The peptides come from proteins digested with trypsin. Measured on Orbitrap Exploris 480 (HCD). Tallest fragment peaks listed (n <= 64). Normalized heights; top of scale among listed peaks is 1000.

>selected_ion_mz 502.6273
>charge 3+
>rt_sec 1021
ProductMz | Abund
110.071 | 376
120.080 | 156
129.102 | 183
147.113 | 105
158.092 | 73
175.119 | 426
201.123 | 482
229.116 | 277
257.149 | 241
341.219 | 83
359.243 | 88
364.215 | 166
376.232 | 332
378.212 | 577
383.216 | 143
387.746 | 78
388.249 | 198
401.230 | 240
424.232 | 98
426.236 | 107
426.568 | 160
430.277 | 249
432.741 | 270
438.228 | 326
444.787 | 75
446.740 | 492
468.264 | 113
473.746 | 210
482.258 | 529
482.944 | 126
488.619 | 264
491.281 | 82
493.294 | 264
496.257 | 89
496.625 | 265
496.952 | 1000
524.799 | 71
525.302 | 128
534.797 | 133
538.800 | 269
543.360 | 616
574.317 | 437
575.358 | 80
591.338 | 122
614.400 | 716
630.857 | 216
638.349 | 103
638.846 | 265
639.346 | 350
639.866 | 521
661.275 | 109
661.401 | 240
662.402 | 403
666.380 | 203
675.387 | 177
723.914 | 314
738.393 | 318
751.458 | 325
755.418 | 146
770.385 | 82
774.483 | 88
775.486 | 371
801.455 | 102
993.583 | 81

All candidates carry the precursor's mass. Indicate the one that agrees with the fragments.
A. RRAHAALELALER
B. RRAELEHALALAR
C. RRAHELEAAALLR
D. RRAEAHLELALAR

RRAELEHALALAR, candidate B. Tally of matched b and y ions: 4 for A, 18 for B, 8 for C and 12 for D.

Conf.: near certain, 99%
Ion assignments: 110.071 (imm. H); 158.092 (y1-NH3); 175.119 (y1); 257.149 (b4++); 359.243 (y3); 376.232 (y7++); 378.212 (b6++); 430.277 (y4); 438.228 (b7-NH3++); 446.740 (b7++); 473.746 (b8-NH3++); 482.258 (b8++); 496.257 (b4-NH3); 496.625 (prec-H2O+++); 496.952 (prec-NH3+++); 538.800 (b9++); 543.360 (y5); 574.317 (b10++); 614.400 (y6); 630.857 (b11++); 666.380 (b12++); 675.387 (y12++); 738.393 (b6-NH3); 751.458 (y7); 755.418 (b6); 993.583 (y9)